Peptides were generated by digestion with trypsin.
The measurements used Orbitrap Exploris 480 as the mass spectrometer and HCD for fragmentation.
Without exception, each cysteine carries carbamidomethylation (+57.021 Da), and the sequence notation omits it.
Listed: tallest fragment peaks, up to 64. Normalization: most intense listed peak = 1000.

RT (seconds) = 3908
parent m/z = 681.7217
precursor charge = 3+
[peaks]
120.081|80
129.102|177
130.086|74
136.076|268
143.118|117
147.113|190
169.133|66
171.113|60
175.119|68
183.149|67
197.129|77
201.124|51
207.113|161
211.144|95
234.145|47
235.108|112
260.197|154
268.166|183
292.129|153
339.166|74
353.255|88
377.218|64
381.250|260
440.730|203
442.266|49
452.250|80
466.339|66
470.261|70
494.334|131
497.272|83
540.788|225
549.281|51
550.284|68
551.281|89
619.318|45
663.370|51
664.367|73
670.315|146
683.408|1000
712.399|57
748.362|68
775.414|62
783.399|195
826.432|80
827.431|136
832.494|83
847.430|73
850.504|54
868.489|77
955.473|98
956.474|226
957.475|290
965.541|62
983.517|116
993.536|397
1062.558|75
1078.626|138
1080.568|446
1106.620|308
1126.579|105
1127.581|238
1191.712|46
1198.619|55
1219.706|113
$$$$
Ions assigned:
147.113: y(1)
234.145: y(2)
712.399: y(6)
868.489: y(8)
983.517: y(9)
1080.568: y(10)
540.788: y(10)++
775.414: y(15)++
965.541: y(19)++
211.144: b(2)
381.250: b(4)
494.334: b(5)
850.504: b(9)
129.102: y(1)-H2O
130.086: y(1)-NH3
1062.558: y(10)-H2O
832.494: b(9)-H2O
183.149: a(2)
353.255: a(4)
466.339: a(5)
268.166: internal PVA
470.261: internal PGTTL
619.318: internal PN[Deamidated]GVHI
Possible sequences:
- IPVALPGTTLPN[Deamidated]GVHIEVSK [very high]
Modified residues: deamidation on N12
Chemical formula: C93H155N23O28
Monoisotopic mass: 2042.1412 Da
Precursor mass error: +1.0 ppm
Explained intensity: 32%
Bonds covered: 11 of 19
Observed mass: 2042.143 Da
Residues the ladder does not order: V3-A4, P6-T9, G13-V14, H15-V18